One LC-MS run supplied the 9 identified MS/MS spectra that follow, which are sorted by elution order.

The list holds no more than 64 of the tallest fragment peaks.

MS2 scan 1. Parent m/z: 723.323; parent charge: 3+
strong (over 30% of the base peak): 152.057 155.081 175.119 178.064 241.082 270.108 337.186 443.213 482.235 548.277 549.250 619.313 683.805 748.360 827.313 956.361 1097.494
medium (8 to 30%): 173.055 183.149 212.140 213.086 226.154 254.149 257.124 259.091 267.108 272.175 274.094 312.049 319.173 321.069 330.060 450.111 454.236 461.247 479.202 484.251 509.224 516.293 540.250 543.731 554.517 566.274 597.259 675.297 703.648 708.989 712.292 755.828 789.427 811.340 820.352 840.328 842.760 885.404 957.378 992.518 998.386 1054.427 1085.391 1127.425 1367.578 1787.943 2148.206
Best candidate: [Carbamyl]-KVEEEGSPGDPDHEASTQGR, very strong
Mods: carbamylation on the N-terminus
Matched intensity: 52%
Protein's organism: Homo sapiens
Order not shown by the fragments: K1-E4, G6-S7, P8-D10, P11-D12, T17-G19
Fragment assignments:
| m/z | ion |
|---|---|
| 175.119 | y1 |
| 461.247 | y4 |
| 548.277 | y5 |
| 619.313 | y6 |
| 748.360 | y7 |
| 885.404 | y8 |
| 443.213 | y8 2+ |
| 1097.494 | y10 |
| 549.250 | y10 2+ |
| 683.805 | y13 2+ |
| 755.828 | y15 2+ |
| 820.352 | y16 2+ |
| 540.250 | y10-H2O 2+ |
| 675.297 | y13-NH3 2+ |
| 811.340 | y16-H2O 2+ |
| 254.149 | b2-NH3 |
| 1054.427 | b10-NH3 |
| 155.081 | internal PG |
| 173.055 | internal GD |
| 213.086 | internal DP |
| 241.082 | internal EE-H2O |
| 259.091 | internal EE |
| 267.108 | internal HE |
| 270.108 | internal PGD |

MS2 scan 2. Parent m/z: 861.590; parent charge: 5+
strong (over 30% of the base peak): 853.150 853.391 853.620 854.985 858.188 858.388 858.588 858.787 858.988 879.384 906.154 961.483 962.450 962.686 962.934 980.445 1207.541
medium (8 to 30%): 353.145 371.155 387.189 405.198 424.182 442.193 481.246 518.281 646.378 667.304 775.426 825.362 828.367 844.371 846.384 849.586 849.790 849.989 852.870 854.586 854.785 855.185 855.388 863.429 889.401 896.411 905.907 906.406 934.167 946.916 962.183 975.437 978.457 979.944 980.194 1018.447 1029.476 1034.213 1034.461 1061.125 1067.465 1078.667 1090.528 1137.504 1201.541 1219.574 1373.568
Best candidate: [Carbamyl]-KTDAPQPDVKEEEEEKEEEKDKGDEEEEGEEKLEEK, strong
Mods: carbamylation on the N-terminus
Matched intensity: 42%
Protein's organism: Homo sapiens
Order not shown by the fragments: K1-Q6, P7-D8, V9-K10, E11-K20, G23-E26, G29-E30, E34-K36
Fragment assignments:
| m/z | ion |
|---|---|
| 405.198 | y3 |
| 518.281 | y4 |
| 646.378 | y5 |
| 775.426 | y6 |
| 961.483 | y8 |
| 481.246 | y8 2+ |
| 1090.528 | y9 |
| 1219.574 | y10 |
| 825.362 | y14 2+ |
| 889.401 | y15 2+ |
| 946.916 | y16 2+ |
| 1061.125 | y26 3+ |
| 1207.541 | y30 3+ |
| 896.411 | b8 |
| 387.189 | y3-H2O |
| 371.155 | b3-NH3 |
| 442.193 | b4-NH3 |
| 667.304 | b6-NH3 |
| 879.384 | b8-NH3 |
| 978.457 | b9-NH3 |
| 858.188 | precursor-NH3 5+ |
| 858.388 | precursor-NH3 5+ M+1 |
| 858.588 | precursor-NH3 5+ M+2 |
| 858.787 | precursor-NH3 5+ M+3 |

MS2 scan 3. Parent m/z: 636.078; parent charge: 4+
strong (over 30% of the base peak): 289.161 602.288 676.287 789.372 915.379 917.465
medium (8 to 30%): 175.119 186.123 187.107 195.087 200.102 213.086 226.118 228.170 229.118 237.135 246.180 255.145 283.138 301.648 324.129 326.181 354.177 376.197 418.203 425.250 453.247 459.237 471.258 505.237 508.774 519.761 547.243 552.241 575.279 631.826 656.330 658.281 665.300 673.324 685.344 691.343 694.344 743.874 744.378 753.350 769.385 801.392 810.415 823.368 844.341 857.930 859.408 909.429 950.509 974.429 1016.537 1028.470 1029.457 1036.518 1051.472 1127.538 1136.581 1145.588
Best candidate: [Carbamyl]-KGAAVDGGKLDVGNAEVKLEEENR, very strong
Mods: carbamylation on the N-terminus
Matched intensity: 53%
Protein's organism: Homo sapiens
Order not shown by the fragments: K1-V5, D6-K9, G13-A15
Fragment assignments:
| m/z | ion |
|---|---|
| 175.119 | y1 |
| 289.161 | y2 |
| 418.203 | y3 |
| 547.243 | y4 |
| 676.287 | y5 |
| 789.372 | y6 |
| 917.465 | y7 |
| 459.237 | y7 2+ |
| 1016.537 | y8 |
| 508.774 | y8 2+ |
| 1145.588 | y9 |
| 694.344 | y12 2+ |
| 743.874 | y13 2+ |
| 801.392 | y14 2+ |
| 857.930 | y15 2+ |
| 1036.518 | y19 2+ |
| 691.343 | y19 3+ |
| 658.281 | y5-H2O |
| 685.344 | y12-H2O 2+ |
| 283.138 | b3-NH3 |
| 354.177 | b4-NH3 |
| 453.247 | b5-NH3 |
| 810.415 | b9-NH3 |
| 519.761 | b11-NH3 2+ |
| 631.826 | precursor-NH3 4+ |
| 186.123 | internal GK |
| 200.102 | internal GAA |
| 228.170 | internal VK |
| 229.118 | internal LD |
| 744.378 | y13 2+ M+1 |

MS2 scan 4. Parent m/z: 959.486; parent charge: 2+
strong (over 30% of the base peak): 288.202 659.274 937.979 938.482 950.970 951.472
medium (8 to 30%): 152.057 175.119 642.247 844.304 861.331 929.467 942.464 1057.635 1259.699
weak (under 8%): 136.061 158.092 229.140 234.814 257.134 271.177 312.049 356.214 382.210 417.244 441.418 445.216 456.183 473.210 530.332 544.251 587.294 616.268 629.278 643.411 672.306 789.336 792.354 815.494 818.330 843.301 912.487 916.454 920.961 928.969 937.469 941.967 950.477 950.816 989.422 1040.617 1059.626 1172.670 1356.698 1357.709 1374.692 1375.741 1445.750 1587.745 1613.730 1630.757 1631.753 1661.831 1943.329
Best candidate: [Carbamyl]-GRSEADSDKNATILELR, very strong
Mods: carbamylation on the N-terminus
Matched intensity: 70%
Protein's organism: Homo sapiens
Order not shown by the fragments: G1-R2, S3-E4, A11-T12
Fragment assignments:
| m/z | ion |
|---|---|
| 175.119 | y1 |
| 288.202 | y2 |
| 417.244 | y3 |
| 530.332 | y4 |
| 643.411 | y5 |
| 815.494 | y7 |
| 1057.635 | y9 |
| 1172.670 | y10 |
| 1259.699 | y11 |
| 1445.750 | y13 |
| 1661.831 | y15 |
| 257.134 | b2 |
| 473.210 | b4 |
| 544.251 | b5 |
| 659.274 | b6 |
| 861.331 | b8 |
| 989.422 | b9 |
| 1630.757 | b15 |
| 158.092 | y1-NH3 |
| 271.177 | y2-NH3 |
| 1040.617 | y9-NH3 |
| 1356.698 | y12-H2O |
| 1357.709 | y12-NH3 |
| 456.183 | b4-NH3 |
| 642.247 | b6-NH3 |
| 844.304 | b8-NH3 |
| 629.278 | b12-H2O 2+ |
| 1613.730 | b15-NH3 |
| 229.140 | a2 |
| 445.216 | a4 |
| 950.477 | precursor-H2O 2+ |
| 950.970 | precursor-NH3 2+ |
| 356.214 | internal ILE |
| 951.472 | precursor-NH3 2+ M+1 |
| 1631.753 | b15 M+1 |

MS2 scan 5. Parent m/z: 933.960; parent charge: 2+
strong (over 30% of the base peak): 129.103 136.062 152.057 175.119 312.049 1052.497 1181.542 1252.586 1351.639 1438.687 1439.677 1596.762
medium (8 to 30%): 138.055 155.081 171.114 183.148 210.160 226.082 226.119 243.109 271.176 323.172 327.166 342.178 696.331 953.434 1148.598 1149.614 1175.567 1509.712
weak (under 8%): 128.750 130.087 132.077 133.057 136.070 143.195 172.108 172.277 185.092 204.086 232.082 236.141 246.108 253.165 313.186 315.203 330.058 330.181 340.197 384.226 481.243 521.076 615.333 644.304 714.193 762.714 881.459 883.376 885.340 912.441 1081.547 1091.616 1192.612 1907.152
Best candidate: [Carbamyl]-KVSASVAEVQEQYTER, very strong
Mods: carbamylation on the N-terminus
Matched intensity: 42%
Protein's organism: Homo sapiens
Order not shown by the fragments: Q10-E11, Q12-E15
Fragment assignments:
| m/z | ion |
|---|---|
| 175.119 | y1 |
| 696.331 | y5 |
| 953.434 | y7 |
| 1052.497 | y8 |
| 1181.542 | y9 |
| 1252.586 | y10 |
| 1351.639 | y11 |
| 1438.687 | y12 |
| 1509.712 | y13 |
| 1596.762 | y14 |
| 172.108 | b1 |
| 271.176 | b2 |
| 253.165 | b2-H2O |
| 340.197 | b3-H2O |
| 171.114 | internal VA |
| 246.108 | internal SAS |

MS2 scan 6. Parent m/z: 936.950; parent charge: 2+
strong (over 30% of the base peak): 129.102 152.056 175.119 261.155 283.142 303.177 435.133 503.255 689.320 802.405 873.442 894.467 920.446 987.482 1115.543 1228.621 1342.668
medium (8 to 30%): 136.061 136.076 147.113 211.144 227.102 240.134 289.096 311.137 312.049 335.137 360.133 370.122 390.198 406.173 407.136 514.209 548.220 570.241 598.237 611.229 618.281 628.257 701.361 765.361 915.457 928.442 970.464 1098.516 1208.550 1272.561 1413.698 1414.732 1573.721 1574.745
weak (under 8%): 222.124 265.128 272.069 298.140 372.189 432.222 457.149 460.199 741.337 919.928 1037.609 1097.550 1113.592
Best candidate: [Carbamyl]-KQC[Carbamidomethyl]ANLQNAIADAEQR, very strong
Mods: carbamylation on the N-terminus and carbamidomethylation on C3
Matched intensity: 52%
Protein's organism: Homo sapiens
Order not shown by the fragments: K1-Q2
Fragment assignments:
| m/z | ion |
|---|---|
| 175.119 | y1 |
| 303.177 | y2 |
| 432.222 | y3 |
| 503.255 | y4 |
| 618.281 | y5 |
| 689.320 | y6 |
| 802.405 | y7 |
| 873.442 | y8 |
| 987.482 | y9 |
| 1115.543 | y10 |
| 1228.621 | y11 |
| 1342.668 | y12 |
| 1413.698 | y13 |
| 1573.721 | y14 |
| 460.199 | b3 |
| 970.464 | y9-NH3 |
| 1098.516 | y10-NH3 |
| 283.142 | b2-NH3 |
| 514.209 | b4-NH3 |
| 628.257 | b5-NH3 |
| 741.337 | b6-NH3 |
| 928.442 | precursor-NH3 2+ |
| 289.096 | internal QC[Carbamidomethyl] |
| 360.133 | internal QC[Carbamidomethyl]A |

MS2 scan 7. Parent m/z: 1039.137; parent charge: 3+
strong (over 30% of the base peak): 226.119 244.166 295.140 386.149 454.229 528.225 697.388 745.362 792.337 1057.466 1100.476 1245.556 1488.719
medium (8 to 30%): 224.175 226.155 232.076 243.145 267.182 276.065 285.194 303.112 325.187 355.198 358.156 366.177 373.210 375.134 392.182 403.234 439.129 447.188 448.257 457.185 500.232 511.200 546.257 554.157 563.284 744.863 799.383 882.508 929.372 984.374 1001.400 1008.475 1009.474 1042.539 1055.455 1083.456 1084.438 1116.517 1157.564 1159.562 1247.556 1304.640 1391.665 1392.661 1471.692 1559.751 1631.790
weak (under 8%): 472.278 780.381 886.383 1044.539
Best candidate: [Carbamyl]-KLYDYC[Carbamidomethyl]DVPQC[Carbamidomethyl]AAPSFDC[Carbamidomethyl]GKPQVEPK, very strong
Mods: carbamylation on the N-terminus, carbamidomethylation on C6, carbamidomethylation on C11 and carbamidomethylation on C18
Matched intensity: 73%
Protein's organism: Homo sapiens
Order not shown by the fragments: K1-L2, Y5-C6, P9-A12, G19-K20, P21-Q22, P25-K26
Fragment assignments:
| m/z | ion |
|---|---|
| 244.166 | y2 |
| 373.210 | y3 |
| 472.278 | y4 |
| 697.388 | y6 |
| 882.508 | y8 |
| 1042.539 | y9 |
| 1157.564 | y10 |
| 1304.640 | y11 |
| 1391.665 | y12 |
| 1488.719 | y13 |
| 744.863 | y13 2+ |
| 1559.751 | y14 |
| 780.381 | y14 2+ |
| 1008.475 | y18 2+ |
| 285.194 | b2 |
| 448.257 | b3 |
| 563.284 | b4 |
| 886.383 | b6 |
| 1001.400 | b7 |
| 1100.476 | b8 |
| 226.155 | y2-H2O |
| 355.198 | y3-H2O |
| 1471.692 | y13-NH3 |
| 267.182 | b2-H2O |
| 546.257 | b4-NH3 |
| 984.374 | b7-NH3 |
| 1083.456 | b8-NH3 |
| 226.119 | internal PQ |
| 232.076 | internal C[Carbamidomethyl]A |
| 276.065 | internal C[Carbamidomethyl]D |
| 303.112 | internal C[Carbamidomethyl]AA |
| 325.187 | internal VPQ |
| 375.134 | internal C[Carbamidomethyl]DV |
| 386.149 | internal PQC[Carbamidomethyl] |
| 392.182 | internal LYD |
| 439.129 | internal DYC[Carbamidomethyl] |
| 447.188 | internal PSFD |
| 454.229 | internal PQVE |
| 457.185 | internal PQC[Carbamidomethyl]A |
| 528.225 | internal PQC[Carbamidomethyl]AA |
| 554.157 | internal DYC[Carbamidomethyl]D |
| 745.362 | y13 2+ M+1 |
| 1392.661 | y12 M+1 |

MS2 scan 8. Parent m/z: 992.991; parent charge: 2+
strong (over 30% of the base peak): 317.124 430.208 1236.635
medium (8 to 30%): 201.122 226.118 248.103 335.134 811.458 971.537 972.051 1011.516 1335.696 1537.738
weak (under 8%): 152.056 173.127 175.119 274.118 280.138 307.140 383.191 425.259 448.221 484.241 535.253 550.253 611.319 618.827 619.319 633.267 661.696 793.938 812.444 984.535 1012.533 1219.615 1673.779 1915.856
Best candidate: [Carbamyl]-GFSLSDVPQAEISGEHLR, very strong
Mods: carbamylation on the N-terminus
Matched intensity: 81%
Protein's organism: Homo sapiens
Order not shown by the fragments: G1-F2, P8-Q9, A10-E11, I12-S13, G14-E15, H16-L17
Fragment assignments:
| m/z | ion |
|---|---|
| 175.119 | y1 |
| 425.259 | y3 |
| 611.319 | y5 |
| 811.458 | y7 |
| 1011.516 | y9 |
| 1236.635 | y11 |
| 618.827 | y11 2+ |
| 1335.696 | y12 |
| 1537.738 | y14 |
| 248.103 | b2 |
| 335.134 | b3 |
| 448.221 | b4 |
| 535.253 | b5 |
| 1219.615 | y11-NH3 |
| 317.124 | b3-H2O |
| 430.208 | b4-H2O |
| 307.140 | a3 |
| 173.127 | internal SL-CO |
| 201.122 | internal SL |
| 226.118 | internal PQ |

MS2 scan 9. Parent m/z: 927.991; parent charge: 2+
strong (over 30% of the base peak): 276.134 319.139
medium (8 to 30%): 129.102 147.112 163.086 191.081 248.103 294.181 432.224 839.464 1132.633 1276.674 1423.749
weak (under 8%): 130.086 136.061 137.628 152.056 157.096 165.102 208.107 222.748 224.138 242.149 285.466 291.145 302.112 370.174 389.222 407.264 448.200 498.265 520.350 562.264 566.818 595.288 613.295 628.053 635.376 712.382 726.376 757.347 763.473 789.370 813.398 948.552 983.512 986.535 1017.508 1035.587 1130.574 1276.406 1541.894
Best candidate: [Carbamyl]-FQLFGSPSGQKDLLFK, very strong
Mods: carbamylation on the N-terminus
Matched intensity: 72%
Protein's organism: Homo sapiens
Order not shown by the fragments: G5-S6, G9-Q10
Fragment assignments:
| m/z | ion |
|---|---|
| 147.112 | y1 |
| 294.181 | y2 |
| 407.264 | y3 |
| 520.350 | y4 |
| 635.376 | y5 |
| 763.473 | y6 |
| 948.552 | y8 |
| 1035.587 | y9 |
| 1132.633 | y10 |
| 566.818 | y10 2+ |
| 1276.674 | y12 |
| 1423.749 | y13 |
| 712.382 | y13 2+ |
| 191.081 | b1 |
| 319.139 | b2 |
| 432.224 | b3 |
| 129.102 | y1-H2O |
| 130.086 | y1-NH3 |
| 302.112 | b2-NH3 |
| 562.264 | b4-NH3 |
| 163.086 | a1 |
| 291.145 | a2 |
| 242.149 | internal QL |
| 370.174 | internal PSGQ |
| 498.265 | internal PSGQK |
| 613.295 | internal PSGQKD |

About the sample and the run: The material is from Homo sapiens. Conditions of this sample: material: lung tissue; clinical group: lung squamous cell carcinoma tumor; method: label-free LC-MS/MS, Q Exactive, basic reversed-phase fractionation; fraction: bRPLC fraction 05. Proteins were cut into peptides with trypsin. Fragmented by HCD.